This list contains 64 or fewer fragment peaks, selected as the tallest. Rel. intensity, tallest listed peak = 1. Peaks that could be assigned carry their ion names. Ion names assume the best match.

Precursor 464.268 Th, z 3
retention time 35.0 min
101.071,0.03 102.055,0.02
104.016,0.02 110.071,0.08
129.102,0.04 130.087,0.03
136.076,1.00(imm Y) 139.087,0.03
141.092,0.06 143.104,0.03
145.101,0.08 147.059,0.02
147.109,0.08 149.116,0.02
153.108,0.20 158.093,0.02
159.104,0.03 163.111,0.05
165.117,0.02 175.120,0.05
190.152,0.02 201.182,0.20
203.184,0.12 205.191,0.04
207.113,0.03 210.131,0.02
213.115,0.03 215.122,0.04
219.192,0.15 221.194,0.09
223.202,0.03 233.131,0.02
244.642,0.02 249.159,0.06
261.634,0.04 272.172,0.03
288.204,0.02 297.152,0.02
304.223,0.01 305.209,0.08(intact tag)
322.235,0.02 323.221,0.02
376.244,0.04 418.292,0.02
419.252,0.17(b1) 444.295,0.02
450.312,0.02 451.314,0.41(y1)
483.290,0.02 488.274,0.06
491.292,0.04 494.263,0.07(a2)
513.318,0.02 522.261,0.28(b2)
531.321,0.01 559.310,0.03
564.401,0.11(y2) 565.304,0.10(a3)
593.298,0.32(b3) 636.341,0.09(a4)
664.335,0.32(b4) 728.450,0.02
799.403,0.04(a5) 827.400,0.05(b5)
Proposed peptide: (+304.21)-NCAAYLK(+304.21)
ID confidence: secure
Molecular formula: C48[13C]14H103N15[15N]2O16S
Intensity explained: 57%
Backbone bonds with an ion: 6 of 6
Measured neutral mass: 1389.782 Da

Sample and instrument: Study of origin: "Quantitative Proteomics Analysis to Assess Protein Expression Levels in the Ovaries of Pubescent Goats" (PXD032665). The sample comes from Capra hircus. Sample conditions: strain: Anhui white goat; material: ovary; itraq mix: prepubertal and pubertal ovaries. Proteolysis: trypsin. Mass spectrometer: Q Exactive HF.